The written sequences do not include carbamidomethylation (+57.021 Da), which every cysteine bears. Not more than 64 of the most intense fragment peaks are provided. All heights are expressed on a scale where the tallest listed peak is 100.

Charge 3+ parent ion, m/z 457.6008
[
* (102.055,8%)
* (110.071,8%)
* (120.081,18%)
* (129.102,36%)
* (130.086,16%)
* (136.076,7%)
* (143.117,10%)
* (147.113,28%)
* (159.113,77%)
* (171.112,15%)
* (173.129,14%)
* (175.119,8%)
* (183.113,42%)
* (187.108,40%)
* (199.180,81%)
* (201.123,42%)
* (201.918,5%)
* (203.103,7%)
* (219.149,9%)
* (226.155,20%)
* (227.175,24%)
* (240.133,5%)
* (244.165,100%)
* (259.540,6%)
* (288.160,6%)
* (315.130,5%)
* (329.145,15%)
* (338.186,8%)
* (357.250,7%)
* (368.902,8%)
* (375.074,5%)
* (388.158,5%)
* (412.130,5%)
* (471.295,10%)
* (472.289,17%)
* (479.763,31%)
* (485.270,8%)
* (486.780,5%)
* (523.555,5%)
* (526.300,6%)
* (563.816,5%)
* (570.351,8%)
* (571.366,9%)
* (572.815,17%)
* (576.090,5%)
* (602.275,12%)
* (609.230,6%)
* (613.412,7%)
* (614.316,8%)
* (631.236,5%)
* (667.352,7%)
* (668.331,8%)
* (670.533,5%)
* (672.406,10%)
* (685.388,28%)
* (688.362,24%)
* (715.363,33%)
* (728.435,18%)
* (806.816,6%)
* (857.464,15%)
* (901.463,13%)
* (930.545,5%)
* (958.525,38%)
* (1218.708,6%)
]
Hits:
#1 LLSVTEDQKIPK: 99%
Bond coverage: 8 of 11; Protein: Focadhesin (FOCAD, Q5VW36); Position in protein: 335-346; Neutral mass: 1369.781 Da; Order not fixed by the main ion series: S3-V4, Q8-K9
Matched peaks: 102.055 is E immonium | 129.102 is y1-H2O | 130.086 is y1-NH3 | 147.113 is y1 | 199.180 is a2 | 226.155 is y2-H2O | 227.175 is b2 | 244.165 is y2 | 357.250 is y3 | 479.763 is y8++ | 485.270 is int. DQKI | 563.816 is y10-H2O++ | 572.815 is y10++ | 613.412 is y5 | 728.435 is y6 | 857.464 is y7 | 958.525 is y8

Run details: Species sampled: Homo sapiens. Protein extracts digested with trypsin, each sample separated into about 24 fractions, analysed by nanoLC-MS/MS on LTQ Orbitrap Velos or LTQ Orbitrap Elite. Digestion: trypsin. Method used for fragmentation: HCD.